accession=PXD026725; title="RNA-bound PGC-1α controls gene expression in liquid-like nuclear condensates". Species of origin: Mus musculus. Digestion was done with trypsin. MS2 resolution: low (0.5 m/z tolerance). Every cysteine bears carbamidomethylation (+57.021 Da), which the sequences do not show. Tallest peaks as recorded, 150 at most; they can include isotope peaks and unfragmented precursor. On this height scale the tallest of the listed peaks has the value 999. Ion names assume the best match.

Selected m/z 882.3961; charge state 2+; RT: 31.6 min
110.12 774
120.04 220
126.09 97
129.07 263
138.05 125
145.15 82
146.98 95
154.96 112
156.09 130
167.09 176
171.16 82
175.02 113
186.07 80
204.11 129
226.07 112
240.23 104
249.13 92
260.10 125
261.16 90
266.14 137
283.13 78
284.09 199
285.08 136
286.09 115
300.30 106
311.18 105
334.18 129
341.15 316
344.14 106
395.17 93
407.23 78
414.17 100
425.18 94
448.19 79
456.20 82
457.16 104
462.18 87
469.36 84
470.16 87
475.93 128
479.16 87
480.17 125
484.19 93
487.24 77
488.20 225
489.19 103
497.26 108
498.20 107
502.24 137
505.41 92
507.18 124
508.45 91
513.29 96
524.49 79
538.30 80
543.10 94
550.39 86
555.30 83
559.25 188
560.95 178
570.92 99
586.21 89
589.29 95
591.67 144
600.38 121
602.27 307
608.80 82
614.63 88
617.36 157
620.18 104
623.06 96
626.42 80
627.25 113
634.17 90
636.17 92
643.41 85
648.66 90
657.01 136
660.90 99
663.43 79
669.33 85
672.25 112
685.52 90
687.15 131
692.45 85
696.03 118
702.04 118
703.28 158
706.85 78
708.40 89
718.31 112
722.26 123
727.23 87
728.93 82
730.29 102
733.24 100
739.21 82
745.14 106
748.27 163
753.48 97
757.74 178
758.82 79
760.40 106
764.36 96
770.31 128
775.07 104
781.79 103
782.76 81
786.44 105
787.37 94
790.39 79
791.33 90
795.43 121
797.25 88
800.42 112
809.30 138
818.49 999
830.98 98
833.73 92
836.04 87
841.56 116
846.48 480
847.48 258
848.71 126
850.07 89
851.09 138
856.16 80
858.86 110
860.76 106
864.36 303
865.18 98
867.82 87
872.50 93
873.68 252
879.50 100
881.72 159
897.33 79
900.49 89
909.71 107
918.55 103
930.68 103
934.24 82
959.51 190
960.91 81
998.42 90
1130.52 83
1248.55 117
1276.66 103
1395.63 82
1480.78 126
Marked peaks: 110.12 (immonium H) | 120.04 (immonium F) | 146.98 (y1) | 266.14 (y2-H2O) | 284.09 (y2) | 341.15 (y3) | 344.14 (a4) | 470.16 (b5-NH3 or y4-H2O) | 487.24 (b5) | 488.20 (y4) | 602.27 (b6) | 617.36 (y5) | 718.31 (y6) | 846.48 (b8) | 847.48 (b8 iso1) | 873.68 (p-H2O 2+) | 918.55 (y8) | 959.51 (b9) | 1130.52 (b11-NH3) | 1276.66 (b12) | 1480.78 (b14)
Call: ASRGDDEDISTEFGHK
Match probability: 0.99
Molecular formula: C72H110N22O30
Theoretical neutral mass: 1762.7758 Da
Matched intensity: 23%
Protein: Histidine-rich calcium-binding protein (Hrc, Q9WVE4)
Position in protein: 465-480
Precursor neutral mass: 1762.778 Da